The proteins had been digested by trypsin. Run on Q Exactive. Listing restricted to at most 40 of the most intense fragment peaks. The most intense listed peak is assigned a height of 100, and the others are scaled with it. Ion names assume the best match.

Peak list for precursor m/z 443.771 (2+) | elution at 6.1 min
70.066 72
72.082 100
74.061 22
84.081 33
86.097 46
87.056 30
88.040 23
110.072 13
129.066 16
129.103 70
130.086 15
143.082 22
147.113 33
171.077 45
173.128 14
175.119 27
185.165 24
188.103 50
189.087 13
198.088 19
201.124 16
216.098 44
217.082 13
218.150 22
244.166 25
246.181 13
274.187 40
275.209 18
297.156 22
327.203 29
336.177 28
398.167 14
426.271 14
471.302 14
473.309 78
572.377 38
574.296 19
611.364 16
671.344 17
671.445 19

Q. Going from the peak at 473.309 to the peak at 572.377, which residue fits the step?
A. The spacing of 99.068 matches valine (V), whose residue mass is 99.068.

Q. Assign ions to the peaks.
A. {"72.082": "imm. V", "473.309": "y4", "70.066": "imm. P", "129.103": "y1-H2O", "188.103": "a2", "216.098": "b2", "572.377": "y5", "147.113": "y1", "84.081": "imm. K-NH3", "87.056": "a1", "327.203": "internal PTK", "297.156": "b3-H2O", "74.061": "imm. T", "198.088": "b2-H2O", "671.445": "y6", "275.209": "y2", "201.124": "internal TV", "130.086": "y1-NH3", "173.128": "internal TV-CO", "426.271": "internal VPTK"}

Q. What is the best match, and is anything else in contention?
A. NTVVPTKK
Assignment confidence: almost certain
Other contenders: -